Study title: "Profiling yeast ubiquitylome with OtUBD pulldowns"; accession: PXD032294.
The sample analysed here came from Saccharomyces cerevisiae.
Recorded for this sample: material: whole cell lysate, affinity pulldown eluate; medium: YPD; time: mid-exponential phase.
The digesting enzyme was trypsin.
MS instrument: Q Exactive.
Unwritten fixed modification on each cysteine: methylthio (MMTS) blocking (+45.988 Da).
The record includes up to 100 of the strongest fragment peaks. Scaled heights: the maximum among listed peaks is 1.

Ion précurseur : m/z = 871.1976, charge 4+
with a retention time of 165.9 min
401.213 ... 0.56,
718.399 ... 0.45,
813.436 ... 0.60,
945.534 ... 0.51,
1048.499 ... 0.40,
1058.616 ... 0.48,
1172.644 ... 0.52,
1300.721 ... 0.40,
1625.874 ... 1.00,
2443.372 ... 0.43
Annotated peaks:
y6: 718.399
y8: 945.534
y9: 1058.616
y10: 1172.644
y11: 1300.721
y14: 1625.874
y14^2: 813.436
Leading candidate: SIESGEFDFDLFKEVLPDLQNLNLNTDKLK - 0.60
Measured neutral mass: 3480.761 Da